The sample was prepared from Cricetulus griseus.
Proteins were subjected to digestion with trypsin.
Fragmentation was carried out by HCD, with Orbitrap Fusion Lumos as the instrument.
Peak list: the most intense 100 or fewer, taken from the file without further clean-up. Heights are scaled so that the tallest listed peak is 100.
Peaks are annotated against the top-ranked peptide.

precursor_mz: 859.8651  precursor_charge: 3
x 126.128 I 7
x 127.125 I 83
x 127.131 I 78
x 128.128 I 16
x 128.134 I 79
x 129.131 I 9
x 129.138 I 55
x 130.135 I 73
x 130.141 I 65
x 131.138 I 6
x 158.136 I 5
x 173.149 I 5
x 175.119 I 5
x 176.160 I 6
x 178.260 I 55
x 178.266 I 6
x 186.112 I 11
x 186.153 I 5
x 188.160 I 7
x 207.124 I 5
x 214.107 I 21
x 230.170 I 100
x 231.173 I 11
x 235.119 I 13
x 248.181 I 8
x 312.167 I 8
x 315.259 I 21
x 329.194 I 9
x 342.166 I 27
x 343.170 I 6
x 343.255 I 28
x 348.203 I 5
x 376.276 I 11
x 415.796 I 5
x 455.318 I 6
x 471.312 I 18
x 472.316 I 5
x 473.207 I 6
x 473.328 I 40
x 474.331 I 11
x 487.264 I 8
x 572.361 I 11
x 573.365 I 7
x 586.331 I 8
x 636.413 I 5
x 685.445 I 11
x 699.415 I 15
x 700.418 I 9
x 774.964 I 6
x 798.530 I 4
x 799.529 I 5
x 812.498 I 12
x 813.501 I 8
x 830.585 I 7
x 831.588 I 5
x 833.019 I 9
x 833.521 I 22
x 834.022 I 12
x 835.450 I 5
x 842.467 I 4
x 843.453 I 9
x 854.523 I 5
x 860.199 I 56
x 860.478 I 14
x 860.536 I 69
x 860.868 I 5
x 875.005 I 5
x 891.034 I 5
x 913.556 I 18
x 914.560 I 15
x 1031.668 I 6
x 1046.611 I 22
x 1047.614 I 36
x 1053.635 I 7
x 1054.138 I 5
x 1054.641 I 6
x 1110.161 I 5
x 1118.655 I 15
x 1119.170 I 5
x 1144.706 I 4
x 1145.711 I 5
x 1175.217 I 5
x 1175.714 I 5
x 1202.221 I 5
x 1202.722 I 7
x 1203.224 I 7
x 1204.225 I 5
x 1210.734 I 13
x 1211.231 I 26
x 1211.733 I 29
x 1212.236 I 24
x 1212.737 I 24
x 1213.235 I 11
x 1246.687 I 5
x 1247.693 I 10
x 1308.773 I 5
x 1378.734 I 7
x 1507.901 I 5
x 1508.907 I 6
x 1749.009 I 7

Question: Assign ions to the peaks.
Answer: {"376.28": "y1", "473.33": "y2", "830.59": "y3", "415.80": "y3^2", "1144.71": "y6", "833.02": "y8^2", "343.26": "b1", "471.31": "b2", "572.36": "b3", "685.45": "b4", "798.53": "b5", "913.56": "b6", "455.32": "y2-H2O", "315.26": "a1", "230.17": "intact tag", "126.13": "tag reporter", "127.13": "tag reporter", "127.13": "tag reporter", "128.13": "tag reporter", "128.13": "tag reporter", "129.13": "tag reporter", "129.14": "tag reporter", "130.14": "tag reporter", "130.14": "tag reporter", "131.14": "tag reporter", "231.17": "intact tag M+1", "472.32": "b2 M+1", "474.33": "y2 M+1", "573.37": "b3 M+1", "831.59": "y3 M+1", "914.56": "b6 M+1", "1145.71": "y6 M+1"}

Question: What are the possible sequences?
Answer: [TMT6plex]-IQTLLDK[TMT6plex]YNAEK[TMT6plex]PK[TMT6plex]
P(correct): 99%